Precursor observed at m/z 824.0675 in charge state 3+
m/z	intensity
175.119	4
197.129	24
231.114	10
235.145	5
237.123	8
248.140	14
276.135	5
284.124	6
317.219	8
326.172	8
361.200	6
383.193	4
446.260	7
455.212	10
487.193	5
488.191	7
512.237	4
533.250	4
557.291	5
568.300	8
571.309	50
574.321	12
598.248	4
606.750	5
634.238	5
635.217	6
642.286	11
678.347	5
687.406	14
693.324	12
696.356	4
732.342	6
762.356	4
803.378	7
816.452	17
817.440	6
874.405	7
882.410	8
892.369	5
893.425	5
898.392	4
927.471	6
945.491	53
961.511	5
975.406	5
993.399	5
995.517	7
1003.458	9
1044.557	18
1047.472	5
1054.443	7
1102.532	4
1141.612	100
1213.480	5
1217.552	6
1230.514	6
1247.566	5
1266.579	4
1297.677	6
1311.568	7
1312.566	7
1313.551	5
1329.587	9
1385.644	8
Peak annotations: 317.219 y3, 446.260 y4, 574.321 y5, 687.406 y6, 816.452 y7, 945.491 y8, 1044.557 y9, 1141.612 y10, 571.309 y10++, 276.135 b2, 1230.514 b11, 1329.587 b12, 557.291 y5-NH3, 927.471 y8-H2O, 487.193 b5-H2O, 635.217 b6-NH3, 993.399 b9-NH3, 1213.480 b11-NH3, 606.750 b11-H2O++, 1311.568 b12-H2O, 1312.566 b12-NH3, 248.140 a2, 197.129 internal-VP, 326.172 internal-PVE, 455.212 internal-PVEE, 568.300 internal-PVEEI, 696.356 internal-PVEEIQ
Ranking:
- QFGGDM[+15.9949]KETYGVPVEEIQEGIK, confident, 99%
Modified residues: oxidation on M6
Formula: C108H168N26O38S
Theoretical neutral mass: 2469.1734 Da
Error: +3.0 ppm
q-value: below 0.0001
Precursor neutral mass: 2469.181 Da
Residues the ladder does not order: Q1-F2, G3-G11, G20-K22
Looks chimeric with: YVPADVEAAAQGDWR, charge 2, m/z 824.40; its peaks: 175.119 y1, 361.200 y2, 533.250 y4, 732.342 y6, 803.378 y7, 1003.458 y9, 1102.532 y10, 1217.552 y11, 1385.644 y13

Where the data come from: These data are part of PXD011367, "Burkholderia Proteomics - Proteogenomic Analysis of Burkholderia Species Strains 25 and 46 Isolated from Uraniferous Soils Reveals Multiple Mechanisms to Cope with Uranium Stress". Source organism: Burkholderia sp. H5.7(2011). Recorded for this sample: strain: SRS-46; genome: SAMN08567954; material: cells; treatment: untreated (no uranium); dose: 0 µM uranium; time: 1 day; medium: 4 M medium with 0.04% yeast extract. Protease: trypsin. Spectra from Q Exactive.